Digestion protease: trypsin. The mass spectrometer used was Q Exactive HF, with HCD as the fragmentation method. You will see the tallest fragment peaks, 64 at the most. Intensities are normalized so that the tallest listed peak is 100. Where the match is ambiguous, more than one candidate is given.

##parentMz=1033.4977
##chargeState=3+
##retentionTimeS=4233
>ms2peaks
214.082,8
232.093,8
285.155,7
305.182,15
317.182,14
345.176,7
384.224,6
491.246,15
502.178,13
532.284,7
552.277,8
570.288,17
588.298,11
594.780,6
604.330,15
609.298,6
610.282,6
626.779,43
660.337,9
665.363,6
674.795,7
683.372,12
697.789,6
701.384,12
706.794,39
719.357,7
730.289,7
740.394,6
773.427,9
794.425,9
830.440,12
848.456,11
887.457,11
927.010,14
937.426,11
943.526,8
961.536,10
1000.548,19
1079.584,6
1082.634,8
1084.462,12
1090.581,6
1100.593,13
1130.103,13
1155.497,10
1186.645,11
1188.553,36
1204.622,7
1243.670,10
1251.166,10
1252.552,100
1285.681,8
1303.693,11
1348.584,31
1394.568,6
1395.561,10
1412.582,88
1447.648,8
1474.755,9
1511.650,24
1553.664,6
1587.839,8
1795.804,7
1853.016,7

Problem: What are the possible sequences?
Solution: SSGIGSVLFIENVGNLVC[Carbamidomethyl]PAM[Oxidation]W[Dioxidation]DLGESAK (90%)

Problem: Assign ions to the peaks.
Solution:
214.082 → b3-H2O+
232.093 → b3+
285.155 → GNL internal
305.182 → y3+
317.182 → a4+
345.176 → b4+
384.224 → VGNL internal
491.246 → y5+
570.288 → b7-H2O+
588.298 → b7+
594.780 → y11-CH4SO++
604.330 → y6+
626.779 → y11++
674.795 → y12-CH4SO++
683.372 → b8-H2O+
697.789 → y12-H2O++
701.384 → b8+
706.794 → y12++
719.357 → y7+
830.440 → b9-H2O+
848.456 → b9+
937.426 → y8+
943.526 → b10-H2O+
961.536 → b10+
1084.462 → y9+
1090.581 → b11+
1155.497 → y10+
1188.553 → y11-CH4SO+
1204.622 → b12+
1252.552 → y11+
1285.681 → b13-H2O+
1303.693 → b13+
1348.584 → y12-CH4SO+
1394.568 → y12-H2O+
1395.561 → y12-NH3+
1412.582 → y12+
1447.648 → y13-CH4SO+
1474.755 → b15+
1511.650 → y13+
1587.839 → b16+
1795.804 → y16+